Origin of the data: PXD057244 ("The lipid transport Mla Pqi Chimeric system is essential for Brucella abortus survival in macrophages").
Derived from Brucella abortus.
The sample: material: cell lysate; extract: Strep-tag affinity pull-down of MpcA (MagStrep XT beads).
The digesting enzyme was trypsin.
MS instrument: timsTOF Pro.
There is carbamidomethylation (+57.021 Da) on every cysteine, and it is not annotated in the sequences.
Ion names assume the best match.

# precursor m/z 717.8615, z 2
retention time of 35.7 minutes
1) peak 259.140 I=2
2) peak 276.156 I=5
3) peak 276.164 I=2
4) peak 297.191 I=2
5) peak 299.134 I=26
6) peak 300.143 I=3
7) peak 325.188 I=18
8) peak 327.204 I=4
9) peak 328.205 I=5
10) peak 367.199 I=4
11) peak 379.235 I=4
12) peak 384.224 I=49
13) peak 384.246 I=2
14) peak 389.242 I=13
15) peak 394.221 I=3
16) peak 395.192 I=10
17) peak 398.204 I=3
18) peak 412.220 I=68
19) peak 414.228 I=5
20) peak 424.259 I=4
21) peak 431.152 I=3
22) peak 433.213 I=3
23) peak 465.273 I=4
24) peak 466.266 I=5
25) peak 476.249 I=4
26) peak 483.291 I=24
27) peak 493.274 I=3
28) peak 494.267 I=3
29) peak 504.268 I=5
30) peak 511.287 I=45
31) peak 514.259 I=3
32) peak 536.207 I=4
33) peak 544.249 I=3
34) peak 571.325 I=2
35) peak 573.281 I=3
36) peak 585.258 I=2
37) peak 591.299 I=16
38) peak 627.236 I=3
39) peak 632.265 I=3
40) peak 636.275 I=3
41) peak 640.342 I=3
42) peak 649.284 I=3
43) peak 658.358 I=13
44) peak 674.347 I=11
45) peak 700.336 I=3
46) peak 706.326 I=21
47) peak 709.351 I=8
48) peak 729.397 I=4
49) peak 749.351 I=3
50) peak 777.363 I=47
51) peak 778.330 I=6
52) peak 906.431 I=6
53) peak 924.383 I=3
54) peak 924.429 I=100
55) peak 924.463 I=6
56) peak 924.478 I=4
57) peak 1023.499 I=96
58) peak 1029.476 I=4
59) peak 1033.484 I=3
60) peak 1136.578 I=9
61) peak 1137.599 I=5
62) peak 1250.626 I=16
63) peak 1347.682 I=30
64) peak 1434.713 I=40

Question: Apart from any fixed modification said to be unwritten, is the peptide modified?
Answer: No, none.

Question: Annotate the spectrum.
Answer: 276.156 is y2 | 299.134 is b3 | 325.188 is int PNI | 327.204 is int NIV | 384.224 is a4 | 389.242 is y3 | 395.192 is b4-NH3 | 412.220 is b4 | 424.259 is int PNIV | 483.291 is a5 | 493.274 is b5-H2O | 494.267 is b5-NH3 | 504.268 is y4 | 511.287 is b5 | 571.325 is int PNIVF | 573.281 is y5-H2O | 591.299 is y5 | 640.342 is b6-H2O | 658.358 is b6 | 674.347 is y12 2+ | 706.326 is y6 | 709.351 is precursor-NH3 2+ | 729.397 is b7 | 777.363 is y7 | 906.431 is y8-H2O | 924.429 is y8 | 1023.499 is y9 | 1136.578 is y10 | 1250.626 is y11 | 1347.682 is y12 | 1434.713 is precursor

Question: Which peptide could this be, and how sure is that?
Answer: SPNIVFADSDLEK - very strong

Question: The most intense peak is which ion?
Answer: m/z 924.429 corresponds to y8, i.e. the last 8 residues (FADSDLEK), charge 1+.